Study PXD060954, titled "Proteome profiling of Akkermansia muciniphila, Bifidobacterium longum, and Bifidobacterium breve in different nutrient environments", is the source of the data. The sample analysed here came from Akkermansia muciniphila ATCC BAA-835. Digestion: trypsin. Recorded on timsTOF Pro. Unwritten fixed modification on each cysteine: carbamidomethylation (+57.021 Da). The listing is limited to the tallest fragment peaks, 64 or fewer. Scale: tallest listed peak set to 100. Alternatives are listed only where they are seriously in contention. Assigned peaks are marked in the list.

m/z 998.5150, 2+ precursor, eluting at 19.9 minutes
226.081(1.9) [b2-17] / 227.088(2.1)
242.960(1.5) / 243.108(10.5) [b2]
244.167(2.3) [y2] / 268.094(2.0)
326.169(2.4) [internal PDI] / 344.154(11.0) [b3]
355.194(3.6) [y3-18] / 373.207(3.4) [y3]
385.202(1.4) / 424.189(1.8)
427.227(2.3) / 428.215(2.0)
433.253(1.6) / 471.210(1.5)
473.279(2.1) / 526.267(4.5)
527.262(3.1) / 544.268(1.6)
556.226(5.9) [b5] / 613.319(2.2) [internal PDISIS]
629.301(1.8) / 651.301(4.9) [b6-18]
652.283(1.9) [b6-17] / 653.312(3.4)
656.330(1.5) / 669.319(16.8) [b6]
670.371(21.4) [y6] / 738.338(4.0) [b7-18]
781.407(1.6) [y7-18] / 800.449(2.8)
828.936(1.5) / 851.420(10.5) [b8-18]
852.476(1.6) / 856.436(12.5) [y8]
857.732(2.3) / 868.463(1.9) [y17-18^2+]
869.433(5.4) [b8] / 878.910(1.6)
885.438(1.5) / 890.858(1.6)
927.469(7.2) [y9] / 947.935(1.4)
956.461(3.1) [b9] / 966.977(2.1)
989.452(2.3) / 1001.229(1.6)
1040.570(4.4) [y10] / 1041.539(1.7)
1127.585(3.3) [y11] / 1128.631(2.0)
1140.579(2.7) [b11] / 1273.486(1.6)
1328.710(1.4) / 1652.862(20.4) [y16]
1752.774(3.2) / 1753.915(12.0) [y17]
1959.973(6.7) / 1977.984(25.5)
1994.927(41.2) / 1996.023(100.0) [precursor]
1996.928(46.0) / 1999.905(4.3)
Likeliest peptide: NQTPDISISLAGEPSLEPK [0.99]
Mods: none | Molecular formula: C86H142N22O32 | Cleavages seen: 11 of 18 | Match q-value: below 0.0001 | Source protein: Polysaccharide deacetylase (Amuc_1616, B2ULZ2) | Location: 397-415 | Order taken from the database: N1-Q2, P4-D5, S7-I8, G12-E13, P14-L16, P18-K19